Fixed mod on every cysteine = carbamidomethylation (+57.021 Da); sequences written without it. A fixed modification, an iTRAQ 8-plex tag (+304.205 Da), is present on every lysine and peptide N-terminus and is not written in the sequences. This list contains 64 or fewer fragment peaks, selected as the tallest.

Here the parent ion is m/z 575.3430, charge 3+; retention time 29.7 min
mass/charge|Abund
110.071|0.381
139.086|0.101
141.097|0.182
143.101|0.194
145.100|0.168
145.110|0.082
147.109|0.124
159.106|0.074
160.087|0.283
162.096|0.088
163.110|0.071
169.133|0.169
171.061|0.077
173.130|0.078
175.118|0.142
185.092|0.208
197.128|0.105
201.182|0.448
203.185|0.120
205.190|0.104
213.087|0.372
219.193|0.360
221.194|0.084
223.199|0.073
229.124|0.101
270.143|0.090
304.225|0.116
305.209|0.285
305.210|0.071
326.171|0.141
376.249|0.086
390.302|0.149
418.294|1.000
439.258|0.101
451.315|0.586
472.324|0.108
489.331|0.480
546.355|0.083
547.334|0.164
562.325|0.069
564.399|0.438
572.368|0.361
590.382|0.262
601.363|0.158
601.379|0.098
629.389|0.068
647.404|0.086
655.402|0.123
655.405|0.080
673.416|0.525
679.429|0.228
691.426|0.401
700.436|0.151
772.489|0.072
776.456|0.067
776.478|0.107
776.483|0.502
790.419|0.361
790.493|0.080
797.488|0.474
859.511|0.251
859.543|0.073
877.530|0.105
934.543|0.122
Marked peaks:
  451.315 y1 +K
  564.399 y2 +L
  679.429 y3 +D
  776.483 y4 +P
  934.543 y6 +SA
  418.294 b1 +L
  489.331 b2 +A
  590.382 b3 +T
  691.426 b4 +T
  790.493 b5 +V
  877.530 b6 +S
  572.368 b3-H2O
  673.416 b4-H2O
  772.489 b5-H2O
  859.511 b6-H2O
  390.302 a1
  185.092 internal PD-CO
  213.087 internal PD
  326.171 internal PDL
  305.210 whole tag
Sequence: LATTVSAPDLK [90%]
Molecular formula: C63[13C]14H134N18[15N]2O23; Calculated mass: 1723.0341 Da; Precursor error: -15.6 ppm; Protein match: Microtubule-associated protein 4 (Map4, P27546); Protein's organism: Mus musculus; Precursor neutral mass: 1723.007 Da; Residues the ladder does not order: none

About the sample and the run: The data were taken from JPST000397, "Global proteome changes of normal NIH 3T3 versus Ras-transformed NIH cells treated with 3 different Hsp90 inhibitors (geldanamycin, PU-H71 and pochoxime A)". The sample analysed here came from Mus musculus. The sample: material: cultured fibroblast cells; time: 24 h treatment; medium: DMEM with 10% fetal bovine serum; mixed in run: normal NIH-3T3 and Ras-transformed NIH-3T3 cells treated with vehicle (DMSO), geldanamycin, PU-H71 or pochoxime A. Proteins were subjected to digestion with trypsin. The mass spectrometer was TripleTOF 5600.